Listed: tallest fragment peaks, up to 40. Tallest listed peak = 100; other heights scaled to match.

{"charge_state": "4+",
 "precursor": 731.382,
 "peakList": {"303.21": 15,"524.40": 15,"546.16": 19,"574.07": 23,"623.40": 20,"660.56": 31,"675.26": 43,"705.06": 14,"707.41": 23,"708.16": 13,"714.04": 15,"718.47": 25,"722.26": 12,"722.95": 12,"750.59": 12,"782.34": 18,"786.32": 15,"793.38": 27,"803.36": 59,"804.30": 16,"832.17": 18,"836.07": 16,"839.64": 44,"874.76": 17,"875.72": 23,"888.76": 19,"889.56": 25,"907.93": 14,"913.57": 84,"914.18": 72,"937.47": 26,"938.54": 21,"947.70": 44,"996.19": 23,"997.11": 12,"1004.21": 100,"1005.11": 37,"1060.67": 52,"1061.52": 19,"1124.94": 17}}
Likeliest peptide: LANLQQHELVVNQYKDIIQEQDQR
Reliability: 99%
Formula: C126H204N38O42 | Bond coverage: 15 of 23 | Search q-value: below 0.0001
Peaks accounted for:
- 303.21: y2 +QR
- 546.16: y4 +QD
- 675.26: y5 +E
- 803.36: y6 +Q
- 718.47: y11(2+)
- 782.34: y12(2+) +Q
- 839.64: y13(2+) +N
- 888.76: y14(2+) +V
- 875.72: y21(3+)
- 913.57: y22(3+) +N
- 937.47: y23(3+) +A
- 524.40: b9(2+)
- 574.07: b10(2+) +V
- 623.40: b11(2+) +V
- 947.70: b16(2+)
- 1004.21: b17(2+) +I
- 1060.67: b18(2+) +I
- 1124.94: b19(2+) +Q
- 793.38: b20(3+) +E
- 836.07: b21(3+) +Q
- 786.32: y6-17
- 804.30: y6+i

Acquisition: The specimen is from Magallana gigas. Recorded for this sample: material: gill mitochondria; extract: phosphoprotein-enriched mitochondrial proteins. Digest: trypsin. Fragment m/z values are accurate only to about 0.5.